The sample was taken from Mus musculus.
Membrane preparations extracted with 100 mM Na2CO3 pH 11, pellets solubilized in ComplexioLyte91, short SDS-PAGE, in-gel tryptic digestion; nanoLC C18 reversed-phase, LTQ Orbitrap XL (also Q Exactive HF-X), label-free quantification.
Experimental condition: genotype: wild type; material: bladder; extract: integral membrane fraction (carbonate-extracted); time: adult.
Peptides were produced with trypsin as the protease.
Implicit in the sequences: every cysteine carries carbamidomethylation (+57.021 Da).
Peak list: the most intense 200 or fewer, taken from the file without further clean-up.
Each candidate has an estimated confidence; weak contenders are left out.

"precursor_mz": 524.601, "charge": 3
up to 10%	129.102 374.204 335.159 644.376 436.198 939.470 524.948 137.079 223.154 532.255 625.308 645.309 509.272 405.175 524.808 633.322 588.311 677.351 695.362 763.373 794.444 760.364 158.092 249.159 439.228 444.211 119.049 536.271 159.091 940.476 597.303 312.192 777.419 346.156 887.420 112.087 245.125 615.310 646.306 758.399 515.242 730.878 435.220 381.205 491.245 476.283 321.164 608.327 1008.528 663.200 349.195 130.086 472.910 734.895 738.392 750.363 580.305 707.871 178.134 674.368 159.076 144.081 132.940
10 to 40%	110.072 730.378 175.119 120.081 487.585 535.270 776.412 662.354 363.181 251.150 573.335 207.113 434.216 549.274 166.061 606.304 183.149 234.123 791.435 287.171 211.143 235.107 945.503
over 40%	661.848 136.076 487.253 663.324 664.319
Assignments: 175.119 y1, 363.181 y3, 434.216 y4, 535.270 y5, 606.304 y6, 663.324 y7, 776.412 y8, 939.470 y9, 235.107 b2, 633.322 b6, 158.092 y1-NH3, 346.156 y3-NH3, 645.309 y7-H2O, 758.399 y8-H2O, 405.175 b4-H2O, 615.310 b6-H2O, 207.113 a2, 312.192 int. TPL, 374.204 int. PLY, 112.087 imm R-NH3, 136.076 imm Y, 137.079 imm Y M+1, 435.220 y4 M+1, 536.271 y5 M+1, 777.419 y8 M+1, 940.476 y9 M+1
Best hit: YASTPLYLGATAGMR
Match probability: 99%
Other possibilities: n/a
Modifications: none
Molecular formula: C70H110N18O21S
Calculated mass: 1570.7814 Da
Protein match: Ectonucleoside triphosphate diphosphohydrolase 2 (Entpd2, O55026)
Location: 112-126
Measured neutral mass: 1570.781 Da